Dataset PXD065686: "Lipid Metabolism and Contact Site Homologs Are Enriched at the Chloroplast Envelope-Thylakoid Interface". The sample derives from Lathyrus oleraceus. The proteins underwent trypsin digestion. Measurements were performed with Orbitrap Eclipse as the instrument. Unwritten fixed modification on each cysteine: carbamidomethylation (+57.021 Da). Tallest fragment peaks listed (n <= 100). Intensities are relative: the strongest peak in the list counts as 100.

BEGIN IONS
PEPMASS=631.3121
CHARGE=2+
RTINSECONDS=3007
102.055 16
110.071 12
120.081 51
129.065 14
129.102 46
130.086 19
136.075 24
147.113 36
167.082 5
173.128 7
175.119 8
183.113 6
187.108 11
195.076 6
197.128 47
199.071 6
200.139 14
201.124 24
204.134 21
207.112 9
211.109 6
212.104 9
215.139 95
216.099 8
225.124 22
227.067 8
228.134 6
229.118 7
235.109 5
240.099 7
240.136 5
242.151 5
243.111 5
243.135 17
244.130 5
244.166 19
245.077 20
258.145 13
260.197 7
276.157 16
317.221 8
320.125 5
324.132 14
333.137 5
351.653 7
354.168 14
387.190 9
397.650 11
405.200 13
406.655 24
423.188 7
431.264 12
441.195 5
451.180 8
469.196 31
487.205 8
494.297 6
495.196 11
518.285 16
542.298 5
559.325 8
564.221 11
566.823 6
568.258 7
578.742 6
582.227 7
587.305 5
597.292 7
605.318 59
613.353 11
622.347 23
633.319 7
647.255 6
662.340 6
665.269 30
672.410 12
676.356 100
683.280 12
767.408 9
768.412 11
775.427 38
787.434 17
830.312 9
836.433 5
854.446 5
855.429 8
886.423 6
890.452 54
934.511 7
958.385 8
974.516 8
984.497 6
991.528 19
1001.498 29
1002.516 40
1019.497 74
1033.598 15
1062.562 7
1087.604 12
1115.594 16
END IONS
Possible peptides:
* EIEDVASLEEK [99%]
Molecular formula: C53H88N12O23
Theoretical neutral mass: 1260.6085 Da
Backbone bonds with an ion: 9 of 10
Protein: ARP2/3 actin-organizing complex subunit Arc5 (KIW84_072475, A0A9D4VLC6)
Protein positions: 292-302
Precursor neutral mass: 1260.610 Da
Residues the ladder does not order: E1-I2
Fragment assignments: 102.055 a1, 129.102 y1-H2O, 130.086 y1-NH3, 147.113 y1, 173.128 internal-SL-CO, 183.113 internal-SL-H2O, 201.124 internal-SL, 215.139 a2, 225.124 b2-H2O, 227.067 internal-ED-H2O, 243.135 b2, 245.077 internal-ED, 258.145 y2-H2O, 276.157 y2, 354.168 b3-H2O, 387.190 y3-H2O, 405.200 y3, 469.196 b4-H2O, 487.205 b4, 518.285 y4, 587.305 y5-H2O, 605.318 y5, 676.356 y6, 775.427 y7, 890.452 y8, 1019.497 y9
Another precursor seems to contribute: HGENGSTM[+15.9949]AGFDIQNIGK, 3+, precursor 631.29. Ions: 204.134 y2, 317.221 y3, 324.132 b3, 431.264 y4, 495.196 b5, 559.325 y5, 582.227 b6, 672.410 y6, 683.280 b7, 787.434 y7, 830.312 b8, 991.528 y9, 1062.562 y10